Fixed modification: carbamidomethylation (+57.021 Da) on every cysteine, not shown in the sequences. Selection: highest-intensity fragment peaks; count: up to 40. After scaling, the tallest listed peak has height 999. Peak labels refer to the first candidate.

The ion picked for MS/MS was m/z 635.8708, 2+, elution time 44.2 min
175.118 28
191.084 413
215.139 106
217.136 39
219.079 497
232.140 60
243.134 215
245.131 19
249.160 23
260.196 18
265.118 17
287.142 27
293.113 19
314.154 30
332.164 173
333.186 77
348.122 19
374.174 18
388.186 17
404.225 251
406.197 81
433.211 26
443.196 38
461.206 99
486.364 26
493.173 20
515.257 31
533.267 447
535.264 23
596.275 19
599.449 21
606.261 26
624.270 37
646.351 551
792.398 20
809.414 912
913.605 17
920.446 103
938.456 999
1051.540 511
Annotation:
486.364 y4+
599.449 y5+
260.196 y2+
913.605 y8+
Interpretation: ENNSNLIIIIK
Chance of being right: 0.90
Next best: none found
Mods: none; Elemental formula: C56H99N15O18; Explained intensity: 1%; Bond coverage: 4 of 10; Protein's organism: Saccharomyces cerevisiae; Measured neutral mass: 1269.727 Da

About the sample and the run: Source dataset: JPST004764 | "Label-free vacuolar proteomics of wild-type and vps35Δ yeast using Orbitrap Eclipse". The biological material was derived from Saccharomyces cerevisiae. Sample details: strain: BY4741; material: isolated vacuoles; genotype: vps35 deletion; time: stationary phase. Digest: trypsin. Acquisition details: instrument Orbitrap Eclipse, fragmentation HCD.